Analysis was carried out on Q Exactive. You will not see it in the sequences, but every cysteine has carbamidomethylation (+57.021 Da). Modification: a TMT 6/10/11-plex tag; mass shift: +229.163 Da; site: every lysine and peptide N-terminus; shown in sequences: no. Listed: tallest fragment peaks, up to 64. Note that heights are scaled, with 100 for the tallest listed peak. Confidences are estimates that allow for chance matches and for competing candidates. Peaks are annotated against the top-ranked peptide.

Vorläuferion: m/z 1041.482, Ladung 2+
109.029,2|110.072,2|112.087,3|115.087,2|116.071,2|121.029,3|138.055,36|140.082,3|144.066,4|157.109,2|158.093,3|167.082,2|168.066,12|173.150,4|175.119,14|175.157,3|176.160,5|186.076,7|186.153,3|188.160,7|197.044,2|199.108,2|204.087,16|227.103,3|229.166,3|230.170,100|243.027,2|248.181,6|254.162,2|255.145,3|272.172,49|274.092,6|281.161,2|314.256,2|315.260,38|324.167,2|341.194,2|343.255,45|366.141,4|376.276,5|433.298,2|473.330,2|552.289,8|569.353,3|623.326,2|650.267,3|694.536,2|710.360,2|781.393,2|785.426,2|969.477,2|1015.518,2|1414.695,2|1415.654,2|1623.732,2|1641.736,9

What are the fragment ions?
175.119 y1, 272.172 y2, 650.267 y5, 343.255 b1, 569.353 b3, 785.426 b5, 1015.518 b7, 157.109 y1-H2O, 158.093 y1-NH3, 254.162 y2-H2O, 255.145 y2-NH3, 341.194 y3-H3PO4, 552.289 y5-H3PO4, 623.326 y6-H3PO4, 710.360 y7-H3PO4, 781.393 y8-H3PO4, 969.477 y10-H3PO4, 1415.654 y14-H3PO4, 1641.736 y16-H3PO4, 1414.695 b12-H2O, 315.260 a1, 199.108 int(PE-CO), 227.103 int(PE), 112.087 R-NH3 immonium, 230.170 tag ion

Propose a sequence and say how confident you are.
IPESETESTASAPNS(+79.97)PR
Match confidence: firm, 99%

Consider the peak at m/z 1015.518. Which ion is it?
The peak at m/z 1015.518 is assigned to b7, which represents the first 7 residues (IPESETE), charge 1+.

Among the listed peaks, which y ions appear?
y1, y2 and y5.